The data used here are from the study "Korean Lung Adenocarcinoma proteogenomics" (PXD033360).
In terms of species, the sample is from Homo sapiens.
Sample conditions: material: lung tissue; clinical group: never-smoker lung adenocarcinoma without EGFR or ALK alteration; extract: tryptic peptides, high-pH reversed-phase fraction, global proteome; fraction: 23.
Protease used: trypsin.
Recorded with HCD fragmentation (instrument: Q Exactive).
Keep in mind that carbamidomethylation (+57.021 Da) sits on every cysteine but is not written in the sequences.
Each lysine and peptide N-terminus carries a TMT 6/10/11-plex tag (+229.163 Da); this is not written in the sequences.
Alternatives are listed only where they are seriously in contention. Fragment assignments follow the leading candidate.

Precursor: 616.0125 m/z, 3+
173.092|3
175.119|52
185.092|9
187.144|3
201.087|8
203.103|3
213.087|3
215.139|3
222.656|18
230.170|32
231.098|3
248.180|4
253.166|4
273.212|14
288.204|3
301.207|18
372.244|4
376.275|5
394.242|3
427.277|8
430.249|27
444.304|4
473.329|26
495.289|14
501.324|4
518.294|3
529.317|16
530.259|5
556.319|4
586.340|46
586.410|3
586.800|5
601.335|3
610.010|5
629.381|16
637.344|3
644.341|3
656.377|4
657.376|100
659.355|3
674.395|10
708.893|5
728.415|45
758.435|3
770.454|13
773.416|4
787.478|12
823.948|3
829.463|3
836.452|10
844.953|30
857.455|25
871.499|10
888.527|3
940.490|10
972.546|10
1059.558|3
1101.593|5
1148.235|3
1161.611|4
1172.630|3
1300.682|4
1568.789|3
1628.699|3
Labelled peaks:
y(1) +R: 175.119
y(3) +LR: 444.304
y(3)^2+: 222.656
y(5) +TE: 674.395
y(6) +L: 787.478
y(6)^2+: 394.242
y(7) +T: 888.527
y(8)^2+ +T: 495.289
y(12)^2+: 659.355
y(13)^2+ +V: 708.893
y(14)^2+ +E: 773.416
b(1) +A: 301.207
b(2) +E: 430.249
b(3) +V: 529.317
b(4) +G: 586.340
b(5) +A: 657.376
b(6) +A: 728.415
b(7) +E: 857.455
b(9) +TT: 1059.558
b(10) +L: 1172.630
b(14)^2+: 836.452
y(3)-NH3: 427.277
y(4)-NH3: 556.319
y(6)-NH3: 770.454
y(7)-NH3: 871.499
y(8)-NH3: 972.546
y(9)-NH3: 1101.593
y(12)-NH3: 1300.682
b(8)-H2O: 940.490
a(1): 273.212
a(3): 501.324
a(5): 629.381
a(7): 829.463
parent-H2O^3+: 610.010
int. AE-CO: 173.092
int. TT-H2O: 185.092
int. TL-CO: 187.144
int. AE: 201.087
int. TT: 203.103
int. ET-H2O: 213.087
int. TL: 215.139
int. ET: 231.098
cleaved tag: 230.170
Ranked matches:
1) AEVGAAETTLTELRR (confident, 99%)
Modified residues: only the fixed ones | Molecular formula: C75[13C]4H137N22[15N]O27 | Monoisotopic mass: 1845.0159 Da | Precursor error: -0.1 ppm | Share of listed intensity explained: 82% | Bond coverage: 12 of 14 | Species: Homo sapiens | Measured neutral mass: 1845.016 Da | Cleavage: one end was not made by the enzyme | Order taken from the database: T11-E12, L13-R14